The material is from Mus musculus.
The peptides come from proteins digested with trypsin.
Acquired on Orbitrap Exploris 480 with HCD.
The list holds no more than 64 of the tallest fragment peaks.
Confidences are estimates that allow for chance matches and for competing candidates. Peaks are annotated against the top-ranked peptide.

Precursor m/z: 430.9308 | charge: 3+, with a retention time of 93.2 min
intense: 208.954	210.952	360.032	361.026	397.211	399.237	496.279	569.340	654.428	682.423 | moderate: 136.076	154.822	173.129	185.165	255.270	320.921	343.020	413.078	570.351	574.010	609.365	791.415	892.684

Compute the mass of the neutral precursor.
A neutral mass of 1289.771 Da follows from (m/z − 1.00728) × 3.

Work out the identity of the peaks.
397.211 [y3], 496.279 [y4], 609.365 [y5], 399.237 [b3], 569.340 [b5], 682.423 [b6], 136.076 [Y immonium]

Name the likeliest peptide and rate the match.
REILGIIVSYK
Certainty: firm, 99%

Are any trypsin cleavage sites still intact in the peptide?
The count is 1, after R1.

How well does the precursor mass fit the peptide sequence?
The computed m/z is 430.9309; the error is therefore -0.1 ppm.